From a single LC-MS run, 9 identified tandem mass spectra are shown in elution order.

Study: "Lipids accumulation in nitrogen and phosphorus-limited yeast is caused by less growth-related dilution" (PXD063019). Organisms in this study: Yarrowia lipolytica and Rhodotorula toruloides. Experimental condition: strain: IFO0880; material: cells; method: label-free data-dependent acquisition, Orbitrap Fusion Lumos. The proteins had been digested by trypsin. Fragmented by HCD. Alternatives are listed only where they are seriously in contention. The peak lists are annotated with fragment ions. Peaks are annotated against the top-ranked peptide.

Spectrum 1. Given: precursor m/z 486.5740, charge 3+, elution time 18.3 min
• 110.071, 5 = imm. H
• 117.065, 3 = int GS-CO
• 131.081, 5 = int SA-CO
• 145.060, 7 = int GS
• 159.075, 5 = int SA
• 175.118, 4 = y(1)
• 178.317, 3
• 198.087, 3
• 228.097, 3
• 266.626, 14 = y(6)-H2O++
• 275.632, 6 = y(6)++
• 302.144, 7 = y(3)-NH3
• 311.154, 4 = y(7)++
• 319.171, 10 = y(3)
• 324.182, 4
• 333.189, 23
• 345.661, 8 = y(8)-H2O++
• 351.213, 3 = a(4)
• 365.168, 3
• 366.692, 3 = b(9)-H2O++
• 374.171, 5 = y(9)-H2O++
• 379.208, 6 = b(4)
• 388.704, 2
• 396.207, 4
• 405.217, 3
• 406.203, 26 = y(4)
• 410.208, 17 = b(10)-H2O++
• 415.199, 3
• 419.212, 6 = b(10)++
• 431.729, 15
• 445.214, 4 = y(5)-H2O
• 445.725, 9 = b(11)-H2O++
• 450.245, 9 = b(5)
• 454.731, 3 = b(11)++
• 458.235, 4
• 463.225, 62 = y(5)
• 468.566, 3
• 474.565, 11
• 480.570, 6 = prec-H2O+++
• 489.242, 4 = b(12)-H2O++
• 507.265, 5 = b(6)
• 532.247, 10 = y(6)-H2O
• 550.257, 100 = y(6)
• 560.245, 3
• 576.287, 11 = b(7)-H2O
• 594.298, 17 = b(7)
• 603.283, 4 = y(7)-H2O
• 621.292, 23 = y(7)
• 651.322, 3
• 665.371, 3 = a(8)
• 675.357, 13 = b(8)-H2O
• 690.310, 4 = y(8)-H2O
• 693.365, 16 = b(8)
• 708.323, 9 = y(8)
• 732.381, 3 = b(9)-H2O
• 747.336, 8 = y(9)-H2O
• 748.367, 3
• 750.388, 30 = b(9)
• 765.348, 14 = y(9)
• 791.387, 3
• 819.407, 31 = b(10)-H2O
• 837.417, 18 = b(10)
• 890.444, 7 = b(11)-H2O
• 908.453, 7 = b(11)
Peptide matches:
* AGLHAGSVGSASGSGSR [0.99]
Modifications: none
Calculated monoisotopic mass: 1456.7019 Da
Explained intensity: 86%
Organism: Rhodotorula toruloides

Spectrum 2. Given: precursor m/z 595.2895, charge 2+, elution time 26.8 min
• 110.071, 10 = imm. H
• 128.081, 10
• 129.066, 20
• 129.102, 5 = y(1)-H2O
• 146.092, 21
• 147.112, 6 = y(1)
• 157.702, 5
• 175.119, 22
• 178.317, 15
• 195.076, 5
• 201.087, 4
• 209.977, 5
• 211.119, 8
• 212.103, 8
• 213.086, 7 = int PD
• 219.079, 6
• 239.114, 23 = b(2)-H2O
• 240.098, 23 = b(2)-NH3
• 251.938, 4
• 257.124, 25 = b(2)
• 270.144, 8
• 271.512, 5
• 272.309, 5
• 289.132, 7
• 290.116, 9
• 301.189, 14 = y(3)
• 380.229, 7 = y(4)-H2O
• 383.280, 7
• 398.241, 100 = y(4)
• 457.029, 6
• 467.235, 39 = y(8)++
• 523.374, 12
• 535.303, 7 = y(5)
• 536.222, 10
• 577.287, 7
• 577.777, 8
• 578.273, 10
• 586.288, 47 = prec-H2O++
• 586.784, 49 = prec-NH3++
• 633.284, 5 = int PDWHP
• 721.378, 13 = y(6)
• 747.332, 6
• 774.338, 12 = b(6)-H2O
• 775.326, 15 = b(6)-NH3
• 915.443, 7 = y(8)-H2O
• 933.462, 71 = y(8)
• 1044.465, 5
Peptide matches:
* QQPDWHPPGK [0.99]
Modifications: none
Calculated monoisotopic mass: 1188.5676 Da
Explained intensity: 67%

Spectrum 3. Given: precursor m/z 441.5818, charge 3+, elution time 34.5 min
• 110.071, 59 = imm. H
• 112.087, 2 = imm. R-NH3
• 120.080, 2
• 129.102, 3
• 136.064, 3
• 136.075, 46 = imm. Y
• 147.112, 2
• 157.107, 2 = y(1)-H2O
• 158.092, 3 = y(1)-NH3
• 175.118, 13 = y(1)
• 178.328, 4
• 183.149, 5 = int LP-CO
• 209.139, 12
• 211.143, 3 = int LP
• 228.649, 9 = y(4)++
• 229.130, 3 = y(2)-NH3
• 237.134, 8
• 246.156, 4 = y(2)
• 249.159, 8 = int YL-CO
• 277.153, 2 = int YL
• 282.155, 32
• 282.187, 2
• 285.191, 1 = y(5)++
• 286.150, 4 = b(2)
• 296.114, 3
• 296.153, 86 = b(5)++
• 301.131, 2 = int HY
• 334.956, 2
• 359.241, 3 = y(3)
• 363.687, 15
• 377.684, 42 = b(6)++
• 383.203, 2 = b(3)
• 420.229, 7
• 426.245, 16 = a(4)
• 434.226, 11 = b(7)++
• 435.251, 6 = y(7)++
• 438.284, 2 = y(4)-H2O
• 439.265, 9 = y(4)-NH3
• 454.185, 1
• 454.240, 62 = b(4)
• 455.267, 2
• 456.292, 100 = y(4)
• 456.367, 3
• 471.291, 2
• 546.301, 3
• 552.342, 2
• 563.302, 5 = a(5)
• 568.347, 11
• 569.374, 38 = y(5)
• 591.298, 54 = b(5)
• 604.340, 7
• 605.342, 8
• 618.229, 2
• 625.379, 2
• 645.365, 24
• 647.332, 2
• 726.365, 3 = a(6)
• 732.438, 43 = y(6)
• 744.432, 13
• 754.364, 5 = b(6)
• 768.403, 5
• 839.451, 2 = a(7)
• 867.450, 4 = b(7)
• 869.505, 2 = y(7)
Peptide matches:
* REPAHYLPLAR [0.99]
Modifications: none
Calculated monoisotopic mass: 1321.7255 Da
Explained intensity: 79%

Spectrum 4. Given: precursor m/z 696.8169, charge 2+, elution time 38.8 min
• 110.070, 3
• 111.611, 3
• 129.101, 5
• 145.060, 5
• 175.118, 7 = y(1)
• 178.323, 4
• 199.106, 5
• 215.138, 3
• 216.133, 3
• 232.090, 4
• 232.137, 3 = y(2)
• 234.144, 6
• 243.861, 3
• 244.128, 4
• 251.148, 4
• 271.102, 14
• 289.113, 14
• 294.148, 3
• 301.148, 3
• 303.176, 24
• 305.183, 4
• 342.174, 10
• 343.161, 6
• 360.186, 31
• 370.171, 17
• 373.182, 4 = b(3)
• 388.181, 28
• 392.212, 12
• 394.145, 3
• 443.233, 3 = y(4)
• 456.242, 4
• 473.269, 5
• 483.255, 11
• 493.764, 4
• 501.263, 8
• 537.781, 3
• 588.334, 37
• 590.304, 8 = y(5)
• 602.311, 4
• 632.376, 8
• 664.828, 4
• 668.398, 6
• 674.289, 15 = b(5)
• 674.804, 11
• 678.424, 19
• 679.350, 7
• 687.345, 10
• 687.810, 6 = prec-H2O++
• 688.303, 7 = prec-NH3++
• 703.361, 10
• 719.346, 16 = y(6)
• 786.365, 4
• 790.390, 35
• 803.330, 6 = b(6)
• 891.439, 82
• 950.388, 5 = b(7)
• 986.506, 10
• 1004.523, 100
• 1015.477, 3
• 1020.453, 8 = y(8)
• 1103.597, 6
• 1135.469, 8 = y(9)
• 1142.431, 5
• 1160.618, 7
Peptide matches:
* TRDWDEFPNGR [0.90]
Modifications: none
Calculated monoisotopic mass: 1391.6218 Da
Explained intensity: 13%

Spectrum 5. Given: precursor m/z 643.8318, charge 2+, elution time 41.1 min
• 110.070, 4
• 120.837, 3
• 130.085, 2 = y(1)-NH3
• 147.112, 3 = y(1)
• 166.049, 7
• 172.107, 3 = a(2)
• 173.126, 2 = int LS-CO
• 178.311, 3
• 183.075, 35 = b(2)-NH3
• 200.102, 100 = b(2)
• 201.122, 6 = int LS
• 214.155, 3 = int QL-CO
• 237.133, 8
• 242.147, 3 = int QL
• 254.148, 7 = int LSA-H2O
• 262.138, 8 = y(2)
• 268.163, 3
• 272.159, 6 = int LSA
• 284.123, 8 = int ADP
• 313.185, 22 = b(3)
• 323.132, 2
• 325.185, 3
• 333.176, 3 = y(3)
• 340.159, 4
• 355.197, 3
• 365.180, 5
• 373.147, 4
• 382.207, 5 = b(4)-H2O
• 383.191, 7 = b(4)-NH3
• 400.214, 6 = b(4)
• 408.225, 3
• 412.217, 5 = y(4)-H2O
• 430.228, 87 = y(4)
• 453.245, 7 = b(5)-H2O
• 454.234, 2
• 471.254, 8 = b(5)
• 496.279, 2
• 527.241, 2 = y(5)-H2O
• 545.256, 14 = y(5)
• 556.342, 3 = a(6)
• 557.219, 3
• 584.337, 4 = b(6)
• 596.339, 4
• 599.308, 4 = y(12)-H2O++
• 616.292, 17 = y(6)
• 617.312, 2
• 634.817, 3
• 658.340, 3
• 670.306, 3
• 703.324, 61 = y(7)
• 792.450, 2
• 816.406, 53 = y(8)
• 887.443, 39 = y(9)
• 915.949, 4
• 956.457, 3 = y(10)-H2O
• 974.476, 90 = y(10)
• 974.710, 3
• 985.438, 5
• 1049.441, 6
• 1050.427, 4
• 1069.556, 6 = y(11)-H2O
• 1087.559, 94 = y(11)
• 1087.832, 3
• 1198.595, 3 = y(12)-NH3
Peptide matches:
* AQLSALSADPADK [0.99]
Modifications: none
Calculated monoisotopic mass: 1285.6514 Da
Explained intensity: 88%

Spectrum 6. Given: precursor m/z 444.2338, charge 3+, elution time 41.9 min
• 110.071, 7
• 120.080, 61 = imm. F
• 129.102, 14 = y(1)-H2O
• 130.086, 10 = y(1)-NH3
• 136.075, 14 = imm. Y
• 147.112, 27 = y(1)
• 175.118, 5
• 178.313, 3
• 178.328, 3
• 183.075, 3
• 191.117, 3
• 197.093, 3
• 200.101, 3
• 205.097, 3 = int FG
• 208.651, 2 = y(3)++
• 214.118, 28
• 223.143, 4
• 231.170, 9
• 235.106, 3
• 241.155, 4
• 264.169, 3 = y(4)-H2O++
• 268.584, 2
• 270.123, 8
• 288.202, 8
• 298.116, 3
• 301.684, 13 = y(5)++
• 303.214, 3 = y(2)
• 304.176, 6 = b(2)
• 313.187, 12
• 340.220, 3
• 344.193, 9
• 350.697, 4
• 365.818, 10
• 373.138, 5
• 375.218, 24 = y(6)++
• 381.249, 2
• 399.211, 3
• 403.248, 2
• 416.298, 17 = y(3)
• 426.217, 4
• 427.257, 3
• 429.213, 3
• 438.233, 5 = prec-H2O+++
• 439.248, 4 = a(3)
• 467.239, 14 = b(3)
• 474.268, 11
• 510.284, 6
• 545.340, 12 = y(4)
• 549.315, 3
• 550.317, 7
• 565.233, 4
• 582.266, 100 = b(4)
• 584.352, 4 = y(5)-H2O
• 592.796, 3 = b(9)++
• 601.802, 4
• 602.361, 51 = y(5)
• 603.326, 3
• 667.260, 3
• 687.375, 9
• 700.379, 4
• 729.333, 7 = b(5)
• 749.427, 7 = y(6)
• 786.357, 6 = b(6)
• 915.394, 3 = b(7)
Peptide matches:
* RFYDFGEIRK [0.99]
Modifications: none
Calculated monoisotopic mass: 1329.6830 Da
Explained intensity: 66%

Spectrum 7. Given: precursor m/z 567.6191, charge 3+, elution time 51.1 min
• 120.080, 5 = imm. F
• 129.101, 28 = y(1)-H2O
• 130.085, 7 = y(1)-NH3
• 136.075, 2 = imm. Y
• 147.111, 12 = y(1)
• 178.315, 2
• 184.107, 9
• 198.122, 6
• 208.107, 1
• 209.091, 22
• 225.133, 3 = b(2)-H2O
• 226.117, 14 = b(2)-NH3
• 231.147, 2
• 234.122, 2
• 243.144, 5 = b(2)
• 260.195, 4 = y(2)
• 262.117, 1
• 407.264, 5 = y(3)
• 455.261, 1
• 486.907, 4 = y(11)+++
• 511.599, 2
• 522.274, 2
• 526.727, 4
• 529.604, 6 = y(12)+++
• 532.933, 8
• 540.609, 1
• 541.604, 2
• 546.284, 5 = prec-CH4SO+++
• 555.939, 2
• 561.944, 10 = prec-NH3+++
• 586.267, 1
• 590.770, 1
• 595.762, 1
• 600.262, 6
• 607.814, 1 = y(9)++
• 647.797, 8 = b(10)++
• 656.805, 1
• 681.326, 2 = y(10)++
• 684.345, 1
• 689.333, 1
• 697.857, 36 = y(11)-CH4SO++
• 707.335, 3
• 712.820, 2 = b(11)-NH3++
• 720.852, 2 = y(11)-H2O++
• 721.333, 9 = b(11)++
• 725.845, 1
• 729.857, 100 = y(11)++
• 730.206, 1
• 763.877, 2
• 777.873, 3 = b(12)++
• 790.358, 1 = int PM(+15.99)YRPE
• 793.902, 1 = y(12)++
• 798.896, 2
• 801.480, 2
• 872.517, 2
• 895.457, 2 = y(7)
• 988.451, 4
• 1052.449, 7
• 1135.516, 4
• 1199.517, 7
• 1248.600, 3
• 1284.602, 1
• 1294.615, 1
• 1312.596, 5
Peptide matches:
* NKPM(+15.99)YRPEFDFIK [0.99]
Modifications: oxidation on M4
Calculated monoisotopic mass: 1699.8392 Da
Explained intensity: 69%

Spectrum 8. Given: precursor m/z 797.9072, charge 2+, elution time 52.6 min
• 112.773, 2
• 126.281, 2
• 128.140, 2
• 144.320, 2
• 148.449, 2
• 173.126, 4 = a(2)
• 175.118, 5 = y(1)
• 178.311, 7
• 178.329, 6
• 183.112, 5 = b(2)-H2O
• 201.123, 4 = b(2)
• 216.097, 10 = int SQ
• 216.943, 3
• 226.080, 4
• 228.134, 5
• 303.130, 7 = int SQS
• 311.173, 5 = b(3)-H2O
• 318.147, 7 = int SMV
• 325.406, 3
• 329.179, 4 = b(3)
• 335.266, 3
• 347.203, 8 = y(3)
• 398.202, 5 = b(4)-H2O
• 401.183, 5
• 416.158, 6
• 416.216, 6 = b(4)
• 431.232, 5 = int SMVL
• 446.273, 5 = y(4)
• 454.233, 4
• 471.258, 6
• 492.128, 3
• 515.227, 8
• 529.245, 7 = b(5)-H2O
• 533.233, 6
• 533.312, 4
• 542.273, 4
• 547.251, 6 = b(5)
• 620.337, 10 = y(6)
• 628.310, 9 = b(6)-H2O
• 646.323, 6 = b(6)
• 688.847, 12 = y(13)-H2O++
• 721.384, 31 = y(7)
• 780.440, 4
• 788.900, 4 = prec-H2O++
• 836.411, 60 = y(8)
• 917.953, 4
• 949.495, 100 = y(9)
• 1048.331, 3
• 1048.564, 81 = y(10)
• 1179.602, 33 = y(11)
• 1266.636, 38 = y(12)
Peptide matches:
* ISQSMVLDTSSVTAR [0.99]
Modifications: none
Calculated monoisotopic mass: 1593.8032 Da
Explained intensity: 83%
Organism: Rhodotorula toruloides

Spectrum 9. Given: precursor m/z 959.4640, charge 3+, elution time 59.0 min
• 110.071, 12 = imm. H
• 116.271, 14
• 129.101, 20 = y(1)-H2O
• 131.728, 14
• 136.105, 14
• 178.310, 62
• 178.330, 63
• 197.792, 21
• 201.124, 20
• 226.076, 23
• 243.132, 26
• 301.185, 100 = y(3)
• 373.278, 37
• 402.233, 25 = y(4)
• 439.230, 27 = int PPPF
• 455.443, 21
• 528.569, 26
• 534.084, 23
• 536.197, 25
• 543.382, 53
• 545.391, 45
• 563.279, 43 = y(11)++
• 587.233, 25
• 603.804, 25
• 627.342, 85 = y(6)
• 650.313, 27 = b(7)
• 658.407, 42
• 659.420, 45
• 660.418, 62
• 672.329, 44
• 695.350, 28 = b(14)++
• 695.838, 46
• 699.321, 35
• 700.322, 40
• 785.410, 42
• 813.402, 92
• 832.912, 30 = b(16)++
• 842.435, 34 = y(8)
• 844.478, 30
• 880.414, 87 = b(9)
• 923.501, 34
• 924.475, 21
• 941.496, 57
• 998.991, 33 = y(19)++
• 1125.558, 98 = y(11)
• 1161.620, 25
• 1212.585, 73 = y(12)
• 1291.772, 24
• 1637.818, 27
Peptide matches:
* SPHLSGAETPPPFAFQSPGESQPQTPGK [0.90]
Modifications: none
Calculated monoisotopic mass: 2875.3777 Da
Explained intensity: 37%